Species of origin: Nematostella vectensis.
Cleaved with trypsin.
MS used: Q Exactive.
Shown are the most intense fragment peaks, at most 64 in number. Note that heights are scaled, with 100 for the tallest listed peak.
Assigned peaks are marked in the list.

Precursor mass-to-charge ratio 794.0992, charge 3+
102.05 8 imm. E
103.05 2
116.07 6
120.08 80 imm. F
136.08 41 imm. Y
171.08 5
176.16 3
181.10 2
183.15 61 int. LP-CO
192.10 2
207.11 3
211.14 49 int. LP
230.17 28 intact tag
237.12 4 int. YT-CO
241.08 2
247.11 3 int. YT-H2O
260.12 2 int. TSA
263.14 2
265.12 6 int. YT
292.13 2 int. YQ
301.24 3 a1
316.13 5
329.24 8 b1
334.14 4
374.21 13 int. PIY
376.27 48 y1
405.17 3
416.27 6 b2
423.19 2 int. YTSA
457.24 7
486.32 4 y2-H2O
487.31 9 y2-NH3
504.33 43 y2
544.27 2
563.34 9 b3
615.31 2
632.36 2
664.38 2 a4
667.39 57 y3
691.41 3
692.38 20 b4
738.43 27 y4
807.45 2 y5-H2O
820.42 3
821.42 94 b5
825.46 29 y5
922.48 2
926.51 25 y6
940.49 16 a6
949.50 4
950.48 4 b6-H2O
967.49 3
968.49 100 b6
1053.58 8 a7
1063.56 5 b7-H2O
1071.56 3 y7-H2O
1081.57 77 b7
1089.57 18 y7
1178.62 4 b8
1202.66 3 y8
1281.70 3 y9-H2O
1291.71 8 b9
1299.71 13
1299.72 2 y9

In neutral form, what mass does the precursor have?
2379.276 Da, where the mass equals 3 times (m/z − 1.00728).

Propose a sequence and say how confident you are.
(+229.16)-VSFEEFLPIYTSAYQK(+229.16) (99%)

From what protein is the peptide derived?
EF-hand domain-containing protein (NEMVEDRAFT_v1g177611, A7RGK2), residues 63 to 78.

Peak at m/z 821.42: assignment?
m/z 821.42 is due to b5, that is, the first 5 residues (VSFEE), charge 1+.